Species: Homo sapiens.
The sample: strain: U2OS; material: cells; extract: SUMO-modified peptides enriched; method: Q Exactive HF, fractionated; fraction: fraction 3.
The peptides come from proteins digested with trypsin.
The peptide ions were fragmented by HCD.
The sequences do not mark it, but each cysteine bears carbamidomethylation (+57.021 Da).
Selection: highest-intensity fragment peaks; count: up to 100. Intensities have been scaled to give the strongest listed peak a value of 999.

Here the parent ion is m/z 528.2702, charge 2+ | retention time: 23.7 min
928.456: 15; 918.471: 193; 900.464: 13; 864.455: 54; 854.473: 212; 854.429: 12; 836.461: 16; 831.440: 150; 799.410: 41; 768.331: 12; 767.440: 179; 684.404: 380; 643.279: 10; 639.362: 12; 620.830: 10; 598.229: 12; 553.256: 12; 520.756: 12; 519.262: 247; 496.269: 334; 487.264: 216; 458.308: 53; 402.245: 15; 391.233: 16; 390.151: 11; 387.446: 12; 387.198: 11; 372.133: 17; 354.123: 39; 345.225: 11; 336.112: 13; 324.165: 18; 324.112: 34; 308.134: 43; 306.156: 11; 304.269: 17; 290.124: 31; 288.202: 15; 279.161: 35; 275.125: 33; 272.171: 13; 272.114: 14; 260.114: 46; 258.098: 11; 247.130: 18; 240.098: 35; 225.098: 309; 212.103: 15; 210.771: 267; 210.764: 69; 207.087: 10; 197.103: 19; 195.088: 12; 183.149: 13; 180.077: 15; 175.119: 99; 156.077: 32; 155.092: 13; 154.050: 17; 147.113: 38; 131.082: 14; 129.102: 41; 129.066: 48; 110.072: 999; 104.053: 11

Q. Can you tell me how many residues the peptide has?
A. Residues: 9.

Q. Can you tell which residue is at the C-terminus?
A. Arginine, symbol R.

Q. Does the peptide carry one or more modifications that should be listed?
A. Modified: yes (oxidation on M3).

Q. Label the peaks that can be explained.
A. [(110.072, "Imm-H"), (684.404, "y(6)"), (496.269, "prec-CH4SO²⁺"), (225.098, "b(2)"), (519.262, "prec-H2O²⁺"), (854.473, "y(8)-CH4SO"), (918.471, "y(8)"), (767.440, "y(7)-CH4SO"), (831.440, "y(7)"), (175.119, "y(1)"), (458.308, "y(4)"), (308.134, "b(3)-CH4SO"), (354.123, "b(3)-H2O"), (197.103, "a(2)"), (372.133, "b(3)"), (288.202, "y(2)"), (900.464, "y(8)-H2O"), (598.229, "b(5)"), (768.331, "b(7)"), (345.225, "y(3)"), (104.053, "Imm-M"), (207.087, "b(2)-H2O")]

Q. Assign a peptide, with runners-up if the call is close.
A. HSM(ox)PELGLR
Estimated probability: 99%

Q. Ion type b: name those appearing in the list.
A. b2, b3, b5 and b7.

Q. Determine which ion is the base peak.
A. The ion Imm-H gives the peak at m/z 110.072; it corresponds to the immonium ion of histidine.